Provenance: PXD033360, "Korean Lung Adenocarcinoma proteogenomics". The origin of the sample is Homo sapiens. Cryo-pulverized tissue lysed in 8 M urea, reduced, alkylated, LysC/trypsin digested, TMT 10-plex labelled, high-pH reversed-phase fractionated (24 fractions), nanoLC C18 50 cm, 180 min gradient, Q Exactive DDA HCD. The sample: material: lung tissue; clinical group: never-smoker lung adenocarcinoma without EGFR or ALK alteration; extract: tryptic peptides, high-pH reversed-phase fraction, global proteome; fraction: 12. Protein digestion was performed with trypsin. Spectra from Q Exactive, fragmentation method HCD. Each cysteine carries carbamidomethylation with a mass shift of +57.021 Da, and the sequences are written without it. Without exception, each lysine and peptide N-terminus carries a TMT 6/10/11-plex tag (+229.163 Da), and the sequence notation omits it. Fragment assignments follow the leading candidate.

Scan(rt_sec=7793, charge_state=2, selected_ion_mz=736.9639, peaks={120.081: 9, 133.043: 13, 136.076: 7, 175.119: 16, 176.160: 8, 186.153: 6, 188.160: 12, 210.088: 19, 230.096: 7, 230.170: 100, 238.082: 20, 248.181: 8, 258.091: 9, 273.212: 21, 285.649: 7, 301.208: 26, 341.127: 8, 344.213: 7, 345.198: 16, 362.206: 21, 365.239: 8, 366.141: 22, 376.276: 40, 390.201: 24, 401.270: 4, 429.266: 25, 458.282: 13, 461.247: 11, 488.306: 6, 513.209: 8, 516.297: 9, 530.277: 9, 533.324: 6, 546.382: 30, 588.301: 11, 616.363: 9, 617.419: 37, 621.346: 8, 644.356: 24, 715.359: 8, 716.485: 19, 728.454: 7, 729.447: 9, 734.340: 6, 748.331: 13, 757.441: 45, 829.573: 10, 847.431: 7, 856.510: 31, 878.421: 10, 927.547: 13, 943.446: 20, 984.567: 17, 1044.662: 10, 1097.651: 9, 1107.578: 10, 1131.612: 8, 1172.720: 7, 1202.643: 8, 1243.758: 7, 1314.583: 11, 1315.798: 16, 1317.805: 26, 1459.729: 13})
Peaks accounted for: intact tag at 230.17; a1 at 273.21; b1 at 301.21; y1 at 376.28; a2 at 401.27; b2 at 429.27; a3 at 488.31; b3 at 516.30; y3 at 546.38; a4 at 616.36; y4 at 617.42; b4 at 644.36; y5 at 716.49; p-17^2 at 728.45; a5 at 729.45; b5 at 757.44; y6 at 829.57; b6 at 856.51; b7 at 927.55; b8 at 984.57; y8 at 1044.66; b9 at 1097.65; y9 at 1172.72
Possible identities:
1) AQSQLVAGIK	0.99
Formula: C60[13C]8H119N15[15N]2O18
Theoretical neutral mass: 1471.9128 Da
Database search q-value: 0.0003
Species: Homo sapiens